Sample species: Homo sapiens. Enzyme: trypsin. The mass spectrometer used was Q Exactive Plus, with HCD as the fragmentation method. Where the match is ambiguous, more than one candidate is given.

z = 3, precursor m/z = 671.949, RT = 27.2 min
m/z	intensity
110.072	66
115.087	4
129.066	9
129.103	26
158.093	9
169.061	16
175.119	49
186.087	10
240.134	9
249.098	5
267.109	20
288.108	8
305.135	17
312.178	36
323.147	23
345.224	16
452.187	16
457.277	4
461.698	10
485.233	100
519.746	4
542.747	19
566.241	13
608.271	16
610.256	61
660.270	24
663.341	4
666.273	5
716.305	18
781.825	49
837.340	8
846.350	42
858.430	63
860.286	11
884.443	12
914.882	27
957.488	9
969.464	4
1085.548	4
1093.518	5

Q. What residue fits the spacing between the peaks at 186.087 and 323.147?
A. The spacing comes out at 137.060. That corresponds to histidine (H), residue mass 137.059.

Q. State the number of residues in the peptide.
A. 16 residues long.

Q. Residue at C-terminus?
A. Arginine, symbol R.

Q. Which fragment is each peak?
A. 175.119 (y1 +R) | 312.178 (y2 +H) | 969.464 (y7) | 485.233 (y7++) | 542.747 (y8++ +D) | 608.271 (y9++ +M) | 716.305 (y11++ +SE) | 781.825 (y12++ +M) | 846.350 (y13++ +E) | 914.882 (y14++ +H) | 610.256 (y14+++) | 186.087 (b2 +GQ) | 323.147 (b3 +H) | 452.187 (b4 +E) | 837.340 (y13-H2O++) | 169.061 (b2-NH3) | 305.135 (b3-H2O) | 158.093 (a2) | 666.273 (precursor-NH3+++) | 249.098 (int HE-H2O) | 267.109 (int HE) | 110.072 (immonium H)

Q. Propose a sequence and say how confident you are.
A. GQHEMSEMDGRWEEHR
Chance of being right: 99%
Alternatives: none close